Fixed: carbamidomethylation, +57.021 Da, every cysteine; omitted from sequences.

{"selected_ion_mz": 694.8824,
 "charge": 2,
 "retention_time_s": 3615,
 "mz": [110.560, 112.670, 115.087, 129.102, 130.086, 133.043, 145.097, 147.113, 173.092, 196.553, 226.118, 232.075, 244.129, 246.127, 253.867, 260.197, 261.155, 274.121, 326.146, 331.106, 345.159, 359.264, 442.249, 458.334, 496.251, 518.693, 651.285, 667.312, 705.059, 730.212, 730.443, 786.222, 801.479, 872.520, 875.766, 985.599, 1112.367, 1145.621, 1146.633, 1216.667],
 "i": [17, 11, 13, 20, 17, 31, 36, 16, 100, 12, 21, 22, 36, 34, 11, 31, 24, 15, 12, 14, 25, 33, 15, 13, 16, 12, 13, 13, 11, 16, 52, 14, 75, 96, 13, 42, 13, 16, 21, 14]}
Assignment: TAACLAAGNTVVLK
How sure: 99%
Other candidates: none
Modified residues: only the fixed ones
Elemental formula: C59H105N17O19S
Calculated monoisotopic mass: 1387.7493 Da
Share of listed intensity explained: 75%
Cleavages seen: 10 of 13
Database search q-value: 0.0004
From protein: Aldehyde dehydrogenase 1 family member L1 (ALDH1L1, A0A671UEE5)
Order taken from the database: T1-A2, G8-T10
Marked peaks: 147.113 [y1+ +K], 260.197 [y2+ +L], 359.264 [y3+ +V], 458.334 [y4+ +V], 730.443 [y7+ +GNT], 801.479 [y8+ +A], 872.520 [y9+ +A], 985.599 [y10+ +L], 1145.621 [y11+ +C], 1216.667 [y12+ +A], 173.092 [b2+ +TA], 244.129 [b3+ +A], 129.102 [y1-H2O+], 130.086 [y1-NH3+], 226.118 [b3-H2O+], 145.097 [a2+], 232.075 [int. AC], 246.127 [int. CL-CO], 274.121 [int. CL], 345.159 [int. ACL], 133.043 [Imm-C(cam)], 1146.633 [y11+ iso1]

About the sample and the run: The sample was sourced from Sparus aurata. Sample conditions: material: liver; trial: net handling; time: 45 days. The proteins were cleaved with trypsin. The measurements were made on Q Exactive.